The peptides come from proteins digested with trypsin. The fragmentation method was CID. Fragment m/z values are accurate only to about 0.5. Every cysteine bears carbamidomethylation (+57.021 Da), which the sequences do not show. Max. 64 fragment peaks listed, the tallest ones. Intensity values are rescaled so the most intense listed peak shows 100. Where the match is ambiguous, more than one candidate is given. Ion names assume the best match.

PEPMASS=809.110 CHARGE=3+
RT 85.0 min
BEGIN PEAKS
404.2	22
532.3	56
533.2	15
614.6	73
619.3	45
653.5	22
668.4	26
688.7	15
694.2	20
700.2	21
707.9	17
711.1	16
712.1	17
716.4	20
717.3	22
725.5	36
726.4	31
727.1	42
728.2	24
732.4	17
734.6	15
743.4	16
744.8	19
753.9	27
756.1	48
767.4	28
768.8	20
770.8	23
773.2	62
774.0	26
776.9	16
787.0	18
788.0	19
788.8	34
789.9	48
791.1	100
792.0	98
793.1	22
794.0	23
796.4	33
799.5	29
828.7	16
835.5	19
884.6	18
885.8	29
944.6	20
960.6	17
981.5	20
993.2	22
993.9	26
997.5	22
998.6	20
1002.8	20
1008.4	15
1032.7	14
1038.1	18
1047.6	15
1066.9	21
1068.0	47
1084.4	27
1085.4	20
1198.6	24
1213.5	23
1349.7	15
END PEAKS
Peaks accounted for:
- y4, 404.2
- y8, 773.2
- y12²⁺, 614.6
- y17²⁺, 835.5
- y18²⁺ +T, 885.8
- y20²⁺ +TL, 993.2
- b12, 1198.6
- b21²⁺, 1068.0
- b10-NH3, 981.5
Leading candidate: DVLITLTNAGTVPVEEANIALSGK
Confidence: 0.90
Other possibilities: none
Formula: C106H181N27O37
Intensity explained: 18%
Cleavages seen: 7 of 23
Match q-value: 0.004
Neutral mass: 2424.308 Da